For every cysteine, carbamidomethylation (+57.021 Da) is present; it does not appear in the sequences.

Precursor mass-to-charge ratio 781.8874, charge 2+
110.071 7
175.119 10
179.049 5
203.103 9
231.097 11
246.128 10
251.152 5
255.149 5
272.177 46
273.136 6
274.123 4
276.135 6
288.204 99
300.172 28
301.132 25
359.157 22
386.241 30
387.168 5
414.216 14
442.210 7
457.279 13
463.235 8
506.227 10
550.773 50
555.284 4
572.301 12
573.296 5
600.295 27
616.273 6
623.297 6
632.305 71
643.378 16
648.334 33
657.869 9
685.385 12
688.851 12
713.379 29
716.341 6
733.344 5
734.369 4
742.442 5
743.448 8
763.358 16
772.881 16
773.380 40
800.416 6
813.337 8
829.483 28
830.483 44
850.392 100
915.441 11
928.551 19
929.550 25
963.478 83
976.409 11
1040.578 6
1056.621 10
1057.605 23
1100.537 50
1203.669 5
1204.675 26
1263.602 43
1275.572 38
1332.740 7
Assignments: 175.119 y1; 288.204 y2; 648.334 y6; 763.358 y7; 850.392 y8; 963.478 y9; 1100.537 y10; 550.773 y10^2; 1263.602 y11; 632.305 y11^2; 688.851 y12^2; 300.172 b2; 463.235 b3; 600.295 b4; 713.379 b5; 800.416 b6; 915.441 b7; 1275.572 b11; 573.296 y5-H2O; 623.297 y11-H2O^2; 272.177 a2; 572.301 a4; 685.385 a5; 772.881 prec-H2O^2; 773.380 prec-NH3^2; 251.152 HL internal; 273.136 YH-CO internal; 301.132 YH internal; 414.216 IYH internal; 110.071 imm H
Suggested sequence: WIYHLSDGSTDLR
Certainty: 99%
Modifications: none
Calculated mass: 1561.7525 Da
Cleavages seen: 9 of 12
Neutral mass: 1561.760 Da
Order not fixed by the main ion series: G8-D11
Probably mixed in: TEQFQVSVSVAPAAK, 2+, precursor 781.42. Ions: 231.097 b2; 359.157 b3; 386.241 y4; 457.279 y5; 506.227 b4; 643.378 y7; 829.483 y9; 928.551 y10

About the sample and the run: Proteolysis was carried out with trypsin. Spectra from Orbitrap Fusion Lumos, fragmentation method HCD.